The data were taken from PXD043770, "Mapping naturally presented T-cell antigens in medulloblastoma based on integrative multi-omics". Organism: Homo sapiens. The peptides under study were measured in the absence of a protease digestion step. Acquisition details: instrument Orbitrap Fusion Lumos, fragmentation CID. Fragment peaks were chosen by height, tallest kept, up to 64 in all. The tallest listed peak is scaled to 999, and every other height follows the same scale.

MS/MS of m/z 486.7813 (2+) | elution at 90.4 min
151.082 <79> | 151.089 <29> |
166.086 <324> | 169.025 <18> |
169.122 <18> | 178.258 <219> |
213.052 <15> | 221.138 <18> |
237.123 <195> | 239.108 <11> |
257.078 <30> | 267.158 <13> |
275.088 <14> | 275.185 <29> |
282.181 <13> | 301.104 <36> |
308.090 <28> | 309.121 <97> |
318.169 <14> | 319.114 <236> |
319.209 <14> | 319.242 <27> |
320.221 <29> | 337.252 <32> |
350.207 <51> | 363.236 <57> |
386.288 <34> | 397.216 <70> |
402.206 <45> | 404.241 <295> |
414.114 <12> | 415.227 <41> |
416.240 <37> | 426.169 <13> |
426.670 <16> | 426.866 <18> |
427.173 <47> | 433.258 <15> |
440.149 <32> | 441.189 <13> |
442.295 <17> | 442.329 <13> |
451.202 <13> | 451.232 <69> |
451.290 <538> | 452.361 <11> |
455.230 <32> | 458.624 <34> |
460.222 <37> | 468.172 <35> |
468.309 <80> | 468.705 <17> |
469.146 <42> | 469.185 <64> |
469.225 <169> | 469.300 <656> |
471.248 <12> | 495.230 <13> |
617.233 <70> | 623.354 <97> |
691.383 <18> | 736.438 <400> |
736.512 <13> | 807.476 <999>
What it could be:
1) LPAPPFIAF 98%
Elemental formula: C51H73N9O10
Theoretical neutral mass: 971.5480 Da
Bonds covered: 4 of 8
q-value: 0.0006
Protein match: Sialate O-acetylesterase (SIAE, Q9HAT2)
Residues: 501-509
Taxon: Homo sapiens
Neutral mass: 971.548 Da
Peak identities:
151.082 <79> [?] | 151.089 <29> [?] |
166.086 <324> [y1] | 169.025 <18> [?] |
169.122 <18> [?] | 178.258 <219> [?] |
213.052 <15> [?] | 221.138 <18> [?] |
237.123 <195> [y2] | 239.108 <11> [?] |
257.078 <30> [?] | 267.158 <13> [?] |
275.088 <14> [?] | 275.185 <29> [?] |
282.181 <13> [b3] | 301.104 <36> [?] |
308.090 <28> [?] | 309.121 <97> [?] |
318.169 <14> [?] | 319.114 <236> [?] |
319.209 <14> [?] | 319.242 <27> [?] |
320.221 <29> [?] | 337.252 <32> [?] |
350.207 <51> [y3] | 363.236 <57> [?] |
386.288 <34> [?] | 397.216 <70> [?] |
402.206 <45> [?] | 404.241 <295> [?] |
414.114 <12> [?] | 415.227 <41> [?] |
416.240 <37> [?] | 426.169 <13> [?] |
426.670 <16> [?] | 426.866 <18> [?] |
427.173 <47> [?] | 433.258 <15> [?] |
440.149 <32> [?] | 441.189 <13> [?] |
442.295 <17> [?] | 442.329 <13> [?] |
451.202 <13> [?] | 451.232 <69> [?] |
451.290 <538> [?] | 452.361 <11> [?] |
455.230 <32> [?] | 458.624 <34> [?] |
460.222 <37> [?] | 468.172 <35> [?] |
468.309 <80> [?] | 468.705 <17> [?] |
469.146 <42> [?] | 469.185 <64> [?] |
469.225 <169> [?] | 469.300 <656> [?] |
471.248 <12> [?] | 495.230 <13> [?] |
617.233 <70> [?] | 623.354 <97> [b6] |
691.383 <18> [y6] | 736.438 <400> [b7] |
736.512 <13> [?] | 807.476 <999> [b8]